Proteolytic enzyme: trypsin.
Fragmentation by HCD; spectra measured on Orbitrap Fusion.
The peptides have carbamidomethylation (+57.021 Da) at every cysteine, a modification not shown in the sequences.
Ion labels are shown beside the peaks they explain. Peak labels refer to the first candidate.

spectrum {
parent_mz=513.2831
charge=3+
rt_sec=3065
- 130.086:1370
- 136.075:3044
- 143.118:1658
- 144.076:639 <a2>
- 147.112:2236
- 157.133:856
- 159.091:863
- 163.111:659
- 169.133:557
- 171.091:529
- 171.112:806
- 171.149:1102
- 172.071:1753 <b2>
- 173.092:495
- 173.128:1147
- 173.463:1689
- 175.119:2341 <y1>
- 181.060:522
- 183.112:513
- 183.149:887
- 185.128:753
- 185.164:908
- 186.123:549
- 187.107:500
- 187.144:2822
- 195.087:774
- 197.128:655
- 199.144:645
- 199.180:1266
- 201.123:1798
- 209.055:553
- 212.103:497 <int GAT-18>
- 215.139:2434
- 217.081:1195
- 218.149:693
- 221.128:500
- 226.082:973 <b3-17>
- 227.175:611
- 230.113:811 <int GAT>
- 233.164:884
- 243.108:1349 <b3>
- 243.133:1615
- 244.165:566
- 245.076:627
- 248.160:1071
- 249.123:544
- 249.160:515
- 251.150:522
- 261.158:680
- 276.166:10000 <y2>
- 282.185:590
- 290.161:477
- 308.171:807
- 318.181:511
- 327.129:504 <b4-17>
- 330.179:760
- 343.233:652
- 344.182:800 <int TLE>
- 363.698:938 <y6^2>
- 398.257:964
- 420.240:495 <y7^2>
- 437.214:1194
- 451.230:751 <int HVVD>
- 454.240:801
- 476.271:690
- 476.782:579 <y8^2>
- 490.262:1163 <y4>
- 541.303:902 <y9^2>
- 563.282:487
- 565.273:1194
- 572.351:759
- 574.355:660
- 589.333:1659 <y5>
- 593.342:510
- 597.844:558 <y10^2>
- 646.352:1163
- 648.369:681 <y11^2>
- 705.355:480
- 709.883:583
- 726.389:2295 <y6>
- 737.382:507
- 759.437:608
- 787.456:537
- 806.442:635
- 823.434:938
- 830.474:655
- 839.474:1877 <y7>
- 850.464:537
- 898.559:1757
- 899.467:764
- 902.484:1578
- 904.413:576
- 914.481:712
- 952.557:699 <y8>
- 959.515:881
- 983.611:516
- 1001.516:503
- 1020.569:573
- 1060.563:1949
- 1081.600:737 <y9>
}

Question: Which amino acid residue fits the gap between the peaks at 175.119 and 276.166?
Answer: The spacing comes out at 101.047. That corresponds to threonine (T), residue mass 101.048.

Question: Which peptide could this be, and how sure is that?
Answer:
#1 NGATLEILHVVDTR (almost certain)